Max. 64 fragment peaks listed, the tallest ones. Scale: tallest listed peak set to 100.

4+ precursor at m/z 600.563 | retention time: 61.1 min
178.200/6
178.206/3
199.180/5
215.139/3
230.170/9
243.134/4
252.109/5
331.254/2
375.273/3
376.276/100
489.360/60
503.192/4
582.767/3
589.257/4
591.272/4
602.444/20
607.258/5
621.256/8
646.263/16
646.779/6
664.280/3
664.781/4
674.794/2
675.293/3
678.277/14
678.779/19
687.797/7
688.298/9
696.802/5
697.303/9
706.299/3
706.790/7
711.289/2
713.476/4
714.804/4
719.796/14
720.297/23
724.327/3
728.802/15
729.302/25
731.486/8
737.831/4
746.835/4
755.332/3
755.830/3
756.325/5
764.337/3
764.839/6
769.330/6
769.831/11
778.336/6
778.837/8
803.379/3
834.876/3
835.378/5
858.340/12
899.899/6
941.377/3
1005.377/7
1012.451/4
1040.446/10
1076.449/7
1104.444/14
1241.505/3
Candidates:
- C(+57.02)DVRDPDM(+15.99)VHNTVLELIK(+229.16) - confident
Cleavages seen: 12 of 17 | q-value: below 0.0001 | Source protein: 2,4-dienoyl-CoA reductase [(3E)-enoyl-CoA-producing], mitochondrial (Decr1, Q9CQ62) | Position in protein: 116-133 | Measured neutral mass: 2398.223 Da | Order not shown by the fragments: C1-D5, P6-D7
Fragment assignments: y(1) (376.276); y(2) (489.360); b(12)++ 13C (729.302); b(12)-H2O++ 13C (720.297); y(3) (602.444); b(11)++ 13C (678.779); b(5) (646.263); b(12)++ (728.802); b(12)-H2O++ (719.796); b(11)++ (678.277); b(9) (1104.444); b(7) (858.340); b(9)-CH4SO (1040.446); whole tag (230.170); y(4) (731.486); b(10)++ (621.256); b(13)++ 13C (778.837); a(9) (1076.449); b(8) (1005.377); b(13)++ (778.336); b(13)-H2O++ (769.330); b(14)++ 13C (835.378); internal HN (252.109); internal LE (243.134); y(4)-H2O (713.476); b(8)++ (503.192); internal LE-CO (215.139); b(8)-CH4SO (941.377); b(14)++ (834.876); b(10) (1241.505)

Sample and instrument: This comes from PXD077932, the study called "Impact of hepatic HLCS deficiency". Sample species: Mus musculus. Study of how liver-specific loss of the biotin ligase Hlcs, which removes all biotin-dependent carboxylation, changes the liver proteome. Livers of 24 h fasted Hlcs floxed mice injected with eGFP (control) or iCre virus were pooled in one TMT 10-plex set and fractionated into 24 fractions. Enzymatic digestion was performed using trypsin. The measurements used Orbitrap Fusion Lumos as the mass spectrometer and HCD for fragmentation.